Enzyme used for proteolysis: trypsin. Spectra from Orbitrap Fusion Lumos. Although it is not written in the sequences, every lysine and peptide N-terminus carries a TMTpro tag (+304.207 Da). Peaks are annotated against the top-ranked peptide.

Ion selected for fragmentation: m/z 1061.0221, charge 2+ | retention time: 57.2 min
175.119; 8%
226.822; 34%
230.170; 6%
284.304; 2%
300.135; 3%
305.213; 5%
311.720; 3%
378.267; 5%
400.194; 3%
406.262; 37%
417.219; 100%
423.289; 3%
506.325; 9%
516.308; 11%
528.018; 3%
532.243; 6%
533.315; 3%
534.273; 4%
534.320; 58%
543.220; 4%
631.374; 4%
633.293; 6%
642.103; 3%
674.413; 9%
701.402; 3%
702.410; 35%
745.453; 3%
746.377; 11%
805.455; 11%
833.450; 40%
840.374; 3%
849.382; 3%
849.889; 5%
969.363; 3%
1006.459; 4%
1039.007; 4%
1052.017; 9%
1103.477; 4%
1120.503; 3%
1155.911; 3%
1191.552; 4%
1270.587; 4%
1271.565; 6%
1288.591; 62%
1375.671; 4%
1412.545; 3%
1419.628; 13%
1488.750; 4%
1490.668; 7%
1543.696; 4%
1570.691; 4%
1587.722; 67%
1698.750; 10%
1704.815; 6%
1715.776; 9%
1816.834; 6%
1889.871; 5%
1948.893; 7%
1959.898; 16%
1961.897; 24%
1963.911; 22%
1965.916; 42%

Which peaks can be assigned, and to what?
175.119,y1
417.219,y4
532.243,y5
633.293,y6
746.377,y7
1006.459,y9
1120.503,y10
1191.552,y11
1288.591,y12
1419.628,y13
1490.668,y14
1587.722,y15
1715.776,y16
406.262,b1
534.320,b2
631.374,b3
702.410,b4
833.450,b5
1375.671,b10
1488.750,b11
1704.815,b13
400.194,y4-NH3
1103.477,y10-NH3
1270.587,y12-H2O
1271.565,y12-NH3
1570.691,y15-NH3
1698.750,y16-NH3
849.382,y16-H2O²⁺
849.889,y16-NH3²⁺
516.308,b2-H2O
378.267,a1
506.325,a2
674.413,a4
805.455,a5
1052.017,parent-H2O²⁺
300.135,int(PAM)
543.220,int(PANME)
305.213,cleaved tag

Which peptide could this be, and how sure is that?
TQPAMPANMELTDGGQR (99%)

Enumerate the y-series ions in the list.
y1, y4, y5, y6, y7, y9, y10, y11, y12, y13, y14, y15 and y16.